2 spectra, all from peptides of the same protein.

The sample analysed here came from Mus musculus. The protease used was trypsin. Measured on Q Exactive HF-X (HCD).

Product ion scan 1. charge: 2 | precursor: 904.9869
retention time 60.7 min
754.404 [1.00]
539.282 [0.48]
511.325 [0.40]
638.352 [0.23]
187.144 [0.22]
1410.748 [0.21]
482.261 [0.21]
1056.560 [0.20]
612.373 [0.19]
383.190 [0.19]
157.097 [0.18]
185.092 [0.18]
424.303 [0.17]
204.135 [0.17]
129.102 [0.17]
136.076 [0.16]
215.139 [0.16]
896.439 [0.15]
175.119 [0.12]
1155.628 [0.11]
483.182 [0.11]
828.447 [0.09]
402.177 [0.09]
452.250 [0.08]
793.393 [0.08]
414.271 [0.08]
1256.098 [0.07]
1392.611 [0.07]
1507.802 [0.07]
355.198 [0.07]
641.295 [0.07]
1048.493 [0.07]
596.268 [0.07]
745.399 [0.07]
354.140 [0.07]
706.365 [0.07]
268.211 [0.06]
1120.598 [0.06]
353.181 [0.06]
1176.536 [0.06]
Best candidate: TISPPSAVVETDTPPIGK
Confidence: 0.99
Matched peaks: 129.102 -> y1-H2O; 157.097 -> internal-SP-CO; 185.092 -> internal-SP; 187.144 -> a2; 204.135 -> y2; 215.139 -> b2; 353.181 -> internal-PPSA; 355.198 -> internal-PSAV; 414.271 -> y4; 452.250 -> internal-PPSAV; 511.325 -> y5; 612.373 -> y6; 745.399 -> y15-H2O^2; 754.404 -> y15^2; 828.447 -> y8; 1056.560 -> y10; 1155.628 -> y11; 1410.748 -> y14; 1507.802 -> y15
Probably mixed in: SEHEISEIIDGLSEQENNEKQMR (3+), giving 175.119 -> y1; 354.140 -> b3; 483.182 -> b4; 596.268 -> b5; 1392.611 -> y11

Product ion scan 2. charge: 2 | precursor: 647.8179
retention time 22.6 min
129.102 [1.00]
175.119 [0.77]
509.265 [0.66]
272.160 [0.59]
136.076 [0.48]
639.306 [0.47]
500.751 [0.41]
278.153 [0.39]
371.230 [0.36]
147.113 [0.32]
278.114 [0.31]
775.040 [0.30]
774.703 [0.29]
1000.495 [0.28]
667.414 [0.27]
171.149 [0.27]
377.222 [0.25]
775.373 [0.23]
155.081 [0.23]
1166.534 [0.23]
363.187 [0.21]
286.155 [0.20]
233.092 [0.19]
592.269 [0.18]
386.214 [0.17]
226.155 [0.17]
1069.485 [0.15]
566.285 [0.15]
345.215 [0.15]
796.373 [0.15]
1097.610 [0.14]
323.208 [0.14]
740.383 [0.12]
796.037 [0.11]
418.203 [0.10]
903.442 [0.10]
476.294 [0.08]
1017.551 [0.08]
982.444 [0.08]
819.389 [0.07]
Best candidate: KPSYVEAESER
Confidence: 0.95
Matched peaks: 136.076 -> imm Y; 175.119 -> y1; 226.155 -> b2; 286.155 -> y2-H2O; 639.306 -> precursor-NH3^2; 819.389 -> y7; 982.444 -> y8; 1069.485 -> y9; 1166.534 -> y10

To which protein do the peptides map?
Protein cordon-bleu (Cobl, Q5NBX1).

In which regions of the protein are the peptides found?
TISPPSAVVETDTPPIGK (824-841), KPSYVEAESER (1216-1226).

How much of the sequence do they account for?
They cover 29 of 1337 residues (2%).